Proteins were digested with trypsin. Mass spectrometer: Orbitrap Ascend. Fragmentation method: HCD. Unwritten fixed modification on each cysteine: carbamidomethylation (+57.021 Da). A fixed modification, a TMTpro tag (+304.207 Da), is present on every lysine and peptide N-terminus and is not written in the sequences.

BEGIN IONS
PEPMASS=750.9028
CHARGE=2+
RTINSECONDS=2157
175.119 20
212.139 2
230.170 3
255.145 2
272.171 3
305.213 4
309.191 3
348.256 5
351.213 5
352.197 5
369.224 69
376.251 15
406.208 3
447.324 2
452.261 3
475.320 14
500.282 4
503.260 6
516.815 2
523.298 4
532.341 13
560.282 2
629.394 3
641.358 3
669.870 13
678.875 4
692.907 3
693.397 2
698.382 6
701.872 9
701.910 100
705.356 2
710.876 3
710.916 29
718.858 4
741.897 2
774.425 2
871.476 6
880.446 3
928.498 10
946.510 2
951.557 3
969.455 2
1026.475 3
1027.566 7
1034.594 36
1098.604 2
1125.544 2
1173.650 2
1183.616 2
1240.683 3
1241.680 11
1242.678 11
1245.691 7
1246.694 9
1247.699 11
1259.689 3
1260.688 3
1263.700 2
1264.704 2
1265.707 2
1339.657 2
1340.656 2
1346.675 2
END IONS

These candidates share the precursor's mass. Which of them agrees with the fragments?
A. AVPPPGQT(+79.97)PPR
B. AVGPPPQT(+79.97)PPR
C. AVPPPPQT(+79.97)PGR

Answer B: AVGPPPQT(+79.97)PPR. In terms of matched b and y ions, the counts are 8 for A, 11 for B and 5 for C.

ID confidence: 0.90
Explained peaks: 701.91 -> parent-H3PO4++; 369.22 -> y3+; 1034.59 -> b8-H3PO4+; 175.12 -> y1+; 376.25 -> b1+; 475.32 -> b2+; 532.34 -> b3+; 928.50 -> y9-H3PO4+; 1027.57 -> y10-H3PO4+; 871.48 -> y8-H3PO4+; 348.26 -> a1+; 351.21 -> y3-H2O+; 352.20 -> y3-NH3+; 305.21 -> whole tag; 951.56 -> b7+; 629.39 -> b4+; 452.26 -> y4-H3PO4+; 272.17 -> y2+; 1026.48 -> y9+; 774.43 -> y7-H3PO4+; 255.15 -> y2-NH3+; 1125.54 -> y10+; 447.32 -> a2+; 741.90 -> parent-H2O++; 969.46 -> y8+